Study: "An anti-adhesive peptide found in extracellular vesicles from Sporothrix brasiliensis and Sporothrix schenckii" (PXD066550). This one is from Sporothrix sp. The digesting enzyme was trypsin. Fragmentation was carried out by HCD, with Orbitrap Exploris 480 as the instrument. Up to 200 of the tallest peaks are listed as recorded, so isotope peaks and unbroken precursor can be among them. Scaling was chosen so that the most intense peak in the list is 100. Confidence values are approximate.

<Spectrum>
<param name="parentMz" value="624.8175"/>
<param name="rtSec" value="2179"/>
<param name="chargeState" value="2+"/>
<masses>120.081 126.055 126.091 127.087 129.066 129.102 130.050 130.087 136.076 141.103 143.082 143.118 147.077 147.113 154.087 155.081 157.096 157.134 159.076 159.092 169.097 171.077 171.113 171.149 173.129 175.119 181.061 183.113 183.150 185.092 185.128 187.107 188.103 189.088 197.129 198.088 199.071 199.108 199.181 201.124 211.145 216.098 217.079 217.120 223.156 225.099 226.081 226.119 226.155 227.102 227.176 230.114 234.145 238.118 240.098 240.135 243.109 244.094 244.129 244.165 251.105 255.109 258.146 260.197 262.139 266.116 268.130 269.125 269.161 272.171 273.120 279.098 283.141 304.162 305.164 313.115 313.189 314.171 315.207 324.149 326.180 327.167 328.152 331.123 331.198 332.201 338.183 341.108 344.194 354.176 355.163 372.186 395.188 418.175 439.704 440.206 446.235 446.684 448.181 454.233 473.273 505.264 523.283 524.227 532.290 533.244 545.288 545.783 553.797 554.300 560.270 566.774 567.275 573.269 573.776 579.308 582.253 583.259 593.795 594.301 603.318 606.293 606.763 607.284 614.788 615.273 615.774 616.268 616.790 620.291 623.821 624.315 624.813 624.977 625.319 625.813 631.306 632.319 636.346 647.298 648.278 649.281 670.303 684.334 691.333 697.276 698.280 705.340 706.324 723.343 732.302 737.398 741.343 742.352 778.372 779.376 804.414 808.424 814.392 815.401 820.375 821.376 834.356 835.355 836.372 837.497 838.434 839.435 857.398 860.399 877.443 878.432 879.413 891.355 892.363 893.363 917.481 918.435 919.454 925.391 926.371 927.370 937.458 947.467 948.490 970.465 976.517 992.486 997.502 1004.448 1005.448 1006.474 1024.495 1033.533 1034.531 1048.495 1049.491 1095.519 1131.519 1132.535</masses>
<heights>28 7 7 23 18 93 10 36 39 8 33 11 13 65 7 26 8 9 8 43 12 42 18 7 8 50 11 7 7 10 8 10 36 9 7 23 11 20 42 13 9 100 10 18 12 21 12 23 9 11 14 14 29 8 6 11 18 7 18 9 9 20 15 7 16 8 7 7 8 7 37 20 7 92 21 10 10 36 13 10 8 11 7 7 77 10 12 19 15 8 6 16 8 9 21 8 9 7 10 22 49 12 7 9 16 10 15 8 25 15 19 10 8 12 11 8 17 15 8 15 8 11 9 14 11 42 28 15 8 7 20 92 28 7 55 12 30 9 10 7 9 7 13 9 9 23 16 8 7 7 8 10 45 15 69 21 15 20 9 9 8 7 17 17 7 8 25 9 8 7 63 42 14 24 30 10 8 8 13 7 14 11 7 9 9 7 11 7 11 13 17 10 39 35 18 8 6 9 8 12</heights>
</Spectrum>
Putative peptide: NTGVVFANDPSK
Match probability: 99%
Calculated monoisotopic mass: 1247.6146 Da; Mass error: +4.7 ppm; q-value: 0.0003
Annotation: 120.081 is imm. F; 129.102 is y1-H2O; 130.087 is y1-NH3; 147.113 is y1; 188.103 is a2; 198.088 is b2-H2O; 199.071 is b2-NH3; 216.098 is b2; 217.120 is y2-NH3; 234.145 is y2; 240.135 is int(TGV-H2O); 255.109 is b3-H2O; 258.146 is int(TGV); 273.120 is b3; 313.189 is y3-H2O; 314.171 is y3-NH3; 331.198 is y3; 332.201 is y3 13C; 344.194 is a4; 354.176 is b4-H2O; 355.163 is b4-NH3; 372.186 is b4; 448.181 is int(FAND); 454.233 is b5-NH3; 560.270 is y5; 624.813 is precursor++; 631.306 is y6; 778.372 is y7; 779.376 is y7 13C; 877.443 is y8; 918.435 is b9; 976.517 is y9; 1033.533 is y10; 1034.531 is y10 13C